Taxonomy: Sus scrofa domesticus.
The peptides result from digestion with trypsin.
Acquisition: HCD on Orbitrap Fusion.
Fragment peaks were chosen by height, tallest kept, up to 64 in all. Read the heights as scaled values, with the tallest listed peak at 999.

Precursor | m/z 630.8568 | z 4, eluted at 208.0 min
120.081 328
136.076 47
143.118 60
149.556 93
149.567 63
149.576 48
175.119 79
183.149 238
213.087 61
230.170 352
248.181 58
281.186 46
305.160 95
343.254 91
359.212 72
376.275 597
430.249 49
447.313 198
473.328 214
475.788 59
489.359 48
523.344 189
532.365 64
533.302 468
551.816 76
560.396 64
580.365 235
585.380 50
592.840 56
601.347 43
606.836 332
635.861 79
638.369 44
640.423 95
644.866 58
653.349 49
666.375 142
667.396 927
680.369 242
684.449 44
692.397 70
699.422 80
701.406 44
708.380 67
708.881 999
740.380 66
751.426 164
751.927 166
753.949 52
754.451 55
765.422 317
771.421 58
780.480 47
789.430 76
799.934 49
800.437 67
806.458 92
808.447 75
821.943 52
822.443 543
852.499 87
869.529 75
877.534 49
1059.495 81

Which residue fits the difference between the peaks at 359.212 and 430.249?
For a gap of 71.037, the match is alanine (A), with residue mass 71.037.

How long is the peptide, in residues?
16 residues long.

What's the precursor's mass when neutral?
M = (m/z − 1.00728) × 4 = 2519.398 Da.

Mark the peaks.
y1 +K(tmt) = 376.275, y2 +F = 523.344, y3 +G = 580.365, y4 +S = 667.396, y5 +I = 780.480, y6 +P = 877.534, b1 +(tmt)-E = 359.212, b2 +A = 430.249, b4^2 +YK(tmt) = 475.788, b5^2 +D = 533.302, b6^2 +F = 606.836, b7^2 +F = 680.369, b8^2 +G = 708.881, b9^2 +I = 765.422, b10^2 +N = 822.443, imm(F) = 120.081, imm(Y) = 136.076, tag ion = 230.170

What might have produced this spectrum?
1) (tmt)-EAYK(tmt)DFFGINPISGFK(tmt)	high